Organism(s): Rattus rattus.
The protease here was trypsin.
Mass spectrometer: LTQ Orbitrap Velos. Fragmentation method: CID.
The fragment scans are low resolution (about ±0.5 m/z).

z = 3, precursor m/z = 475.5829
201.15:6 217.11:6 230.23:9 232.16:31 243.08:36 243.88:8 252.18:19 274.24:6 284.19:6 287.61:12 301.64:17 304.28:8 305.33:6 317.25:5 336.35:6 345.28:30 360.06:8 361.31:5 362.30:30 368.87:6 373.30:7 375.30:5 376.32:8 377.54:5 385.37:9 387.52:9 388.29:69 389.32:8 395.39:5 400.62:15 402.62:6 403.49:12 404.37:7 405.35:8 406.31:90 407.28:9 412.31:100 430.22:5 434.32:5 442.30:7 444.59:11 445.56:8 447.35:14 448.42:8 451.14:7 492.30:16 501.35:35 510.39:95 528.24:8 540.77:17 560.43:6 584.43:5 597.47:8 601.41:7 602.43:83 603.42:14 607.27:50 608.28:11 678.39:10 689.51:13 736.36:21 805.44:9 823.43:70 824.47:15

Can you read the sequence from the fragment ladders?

In neutral form, the 3+ precursor at m/z 475.5829 has a mass of 1423.727 Da.

With water plus a proton (19.018) as the starting point, the y ladder from the C-terminus reads:
y2 232.16: +213.14 = a gap (could be G + R, or N + V, in either order)
y3 345.28: +113.12 = L/I
y4 492.30: +147.02 = a mass that would fit F, or M(+15.99)
y5 607.27: +114.97 = D
y6 736.36: +129.09 = E
y7 823.43: +87.07 = S
From the final y ion to the whole peptide (MH+): 601.30 = a gap (could be C(+57.02) + H, after taking off the terminal +304.21, in either order)

b-ion ladder, read starting at the N-terminus, from a single proton (1.007):
b1 406.31: +405.30 = T with the terminal +304.21
b3 602.43: +196.12 = a gap (could be P + V, in either order)
b4 689.51: +87.08 = S

Partial sequence: (+304.21)-T[196.12 Da]SED[147.02 Da]L[213.14 Da]. Each L may be isoleucine.

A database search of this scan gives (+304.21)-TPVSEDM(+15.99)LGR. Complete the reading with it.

PV weighs 196.121, for the gap of 196.12.
M(+15.99) weighs 147.035, for the gap of 147.02.
GR weighs 213.123, for the gap of 213.14.
Calculated mass 1423.728 Da; observed 1423.727 Da.

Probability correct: 99%
Matched peaks: y2 (232.16), y5^2+ (304.28), y3 (345.28), y6^2+ (368.87), b1 (406.31), b1 13C (407.28), y7^2+ (412.31), y4 (492.30), y9^2+ (510.39), b7^2+ (540.77), b3-H2O (584.43), b8^2+ (597.47), b3 (602.43), b3 13C (603.42), y5 (607.27), y5 13C (608.28), b4 (689.51), y6 (736.36), y7-H2O (805.44), y7 (823.43), y7 13C (824.47)